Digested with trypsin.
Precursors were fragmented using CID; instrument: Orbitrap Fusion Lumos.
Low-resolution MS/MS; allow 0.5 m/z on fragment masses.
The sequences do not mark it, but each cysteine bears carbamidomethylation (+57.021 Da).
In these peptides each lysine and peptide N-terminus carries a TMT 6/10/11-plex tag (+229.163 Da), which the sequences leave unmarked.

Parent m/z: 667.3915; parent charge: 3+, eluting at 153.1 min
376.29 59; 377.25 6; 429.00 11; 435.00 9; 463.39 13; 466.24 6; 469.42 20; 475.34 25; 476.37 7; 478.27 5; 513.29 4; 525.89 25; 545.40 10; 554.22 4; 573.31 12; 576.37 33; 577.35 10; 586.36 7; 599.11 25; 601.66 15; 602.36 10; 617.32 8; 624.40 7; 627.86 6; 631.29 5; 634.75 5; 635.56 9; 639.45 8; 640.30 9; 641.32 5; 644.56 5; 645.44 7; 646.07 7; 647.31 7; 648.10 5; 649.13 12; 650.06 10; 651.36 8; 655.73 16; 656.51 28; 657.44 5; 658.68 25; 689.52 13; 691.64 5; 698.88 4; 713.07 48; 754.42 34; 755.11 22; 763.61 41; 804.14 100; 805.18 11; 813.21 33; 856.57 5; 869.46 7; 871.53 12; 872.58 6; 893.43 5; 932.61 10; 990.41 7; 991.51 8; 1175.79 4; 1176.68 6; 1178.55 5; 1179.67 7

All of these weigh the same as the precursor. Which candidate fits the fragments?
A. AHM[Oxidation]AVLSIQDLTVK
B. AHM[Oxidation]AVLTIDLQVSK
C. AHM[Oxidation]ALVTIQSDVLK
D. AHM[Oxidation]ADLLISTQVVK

Candidate A. In terms of matched b and y ions, the counts are 14 for A, 8 for B, 5 for C and 7 for D.

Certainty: very strong
Explained peaks: 804.14 is b13-H2O^2, 376.29 is y1, 713.07 is b11^2, 763.61 is b12^2, 754.42 is b12-H2O^2, 813.21 is b13^2, 576.37 is y3, 656.51 is b10^2, 475.34 is y2, 525.89 is b8-H2O^2, 599.11 is b9^2, 469.42 is b7-H2O^2, 689.52 is y4, 932.61 is y6, 577.35 is y3 13C, 435.00 is b6^2, 1179.67 is b9-NH3, 476.37 is y2 13C, 377.25 is y1 13C, 478.27 is b7^2